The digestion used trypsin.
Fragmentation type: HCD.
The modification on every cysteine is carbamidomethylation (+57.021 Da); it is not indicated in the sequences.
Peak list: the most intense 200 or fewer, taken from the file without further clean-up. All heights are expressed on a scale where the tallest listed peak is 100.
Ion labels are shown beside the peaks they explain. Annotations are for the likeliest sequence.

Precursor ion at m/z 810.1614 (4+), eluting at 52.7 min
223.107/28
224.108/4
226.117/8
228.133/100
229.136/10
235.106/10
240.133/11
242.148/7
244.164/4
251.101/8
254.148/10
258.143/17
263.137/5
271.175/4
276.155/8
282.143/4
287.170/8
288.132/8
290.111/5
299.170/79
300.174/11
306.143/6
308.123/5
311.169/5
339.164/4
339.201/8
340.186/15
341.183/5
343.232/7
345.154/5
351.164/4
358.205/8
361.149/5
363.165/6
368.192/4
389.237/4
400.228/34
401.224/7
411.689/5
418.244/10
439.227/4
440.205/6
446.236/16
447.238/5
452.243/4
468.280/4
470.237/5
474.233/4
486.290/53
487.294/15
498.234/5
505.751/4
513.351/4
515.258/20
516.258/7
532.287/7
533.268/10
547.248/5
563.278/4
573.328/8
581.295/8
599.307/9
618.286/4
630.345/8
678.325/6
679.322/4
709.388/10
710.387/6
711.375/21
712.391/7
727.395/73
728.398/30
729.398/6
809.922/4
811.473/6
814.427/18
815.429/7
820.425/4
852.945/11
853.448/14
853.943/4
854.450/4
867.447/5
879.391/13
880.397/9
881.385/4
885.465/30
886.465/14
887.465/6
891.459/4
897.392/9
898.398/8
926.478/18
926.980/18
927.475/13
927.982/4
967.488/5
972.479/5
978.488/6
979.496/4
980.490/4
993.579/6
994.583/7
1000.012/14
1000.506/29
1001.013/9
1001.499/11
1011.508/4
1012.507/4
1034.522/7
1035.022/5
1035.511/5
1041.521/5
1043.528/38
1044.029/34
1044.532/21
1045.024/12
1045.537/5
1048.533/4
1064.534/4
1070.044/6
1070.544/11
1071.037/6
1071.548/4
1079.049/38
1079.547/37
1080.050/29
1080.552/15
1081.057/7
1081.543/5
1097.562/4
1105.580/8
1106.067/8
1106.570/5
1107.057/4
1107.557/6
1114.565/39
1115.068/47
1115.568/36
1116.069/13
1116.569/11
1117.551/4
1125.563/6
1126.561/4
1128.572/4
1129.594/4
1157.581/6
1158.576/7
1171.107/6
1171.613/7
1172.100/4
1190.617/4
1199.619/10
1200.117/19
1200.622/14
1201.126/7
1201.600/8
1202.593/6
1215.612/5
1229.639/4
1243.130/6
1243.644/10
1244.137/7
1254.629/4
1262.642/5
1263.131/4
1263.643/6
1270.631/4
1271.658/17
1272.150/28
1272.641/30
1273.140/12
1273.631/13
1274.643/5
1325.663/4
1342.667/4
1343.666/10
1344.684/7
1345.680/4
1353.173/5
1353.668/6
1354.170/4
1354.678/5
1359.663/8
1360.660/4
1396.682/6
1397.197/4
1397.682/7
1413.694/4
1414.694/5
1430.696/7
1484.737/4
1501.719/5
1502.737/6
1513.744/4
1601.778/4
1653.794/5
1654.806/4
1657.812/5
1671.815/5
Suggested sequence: no reliable match
Observed mass: 3236.616 Da